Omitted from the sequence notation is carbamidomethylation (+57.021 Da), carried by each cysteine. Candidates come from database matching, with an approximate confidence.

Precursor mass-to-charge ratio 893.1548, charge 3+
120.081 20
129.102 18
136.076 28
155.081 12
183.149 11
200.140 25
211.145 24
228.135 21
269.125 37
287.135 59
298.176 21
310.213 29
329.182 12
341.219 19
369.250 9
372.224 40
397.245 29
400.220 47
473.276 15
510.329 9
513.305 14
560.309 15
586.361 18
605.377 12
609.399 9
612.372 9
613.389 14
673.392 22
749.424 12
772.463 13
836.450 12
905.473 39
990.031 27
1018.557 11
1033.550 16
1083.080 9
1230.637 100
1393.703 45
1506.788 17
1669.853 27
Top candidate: ATNILVSPLVYLYPDIPKEEAFGK 90%
Modifications: none; Elemental formula: C127H197N27O36; Monoisotopic mass: 2676.4415 Da; Matched intensity: 87%; From protein: Signal transducer and activator of transcription 3 (STAT3, P40763); Protein's organism: Homo sapiens
Matched peaks: [(120.081, "imm F"), (129.102, "y1-H2O"), (136.076, "imm Y"), (155.081, "b2-H2O"), (183.149, "internal PL-CO"), (200.140, "internal NI-CO"), (211.145, "internal PL"), (228.135, "internal NI"), (269.125, "b3-H2O"), (287.135, "b3"), (298.176, "internal SPL"), (310.213, "internal PLV"), (329.182, "internal TNI"), (341.219, "internal NIL"), (372.224, "a4"), (397.245, "internal LVSP"), (400.220, "b4"), (473.276, "internal PLVY"), (513.305, "b5"), (586.361, "internal PLVYL"), (612.372, "b6"), (749.424, "internal PLVYLY"), (905.473, "y8"), (990.031, "y17++"), (1018.557, "y9"), (1033.550, "y18++"), (1083.080, "y19++"), (1230.637, "y11"), (1393.703, "y12"), (1506.788, "y13"), (1669.853, "y14")]

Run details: The analysed material came from Homo sapiens. Conditions of this sample: material: kidney tissue; method: LC-MS/MS, Q Exactive HF. Precursors were fragmented using HCD.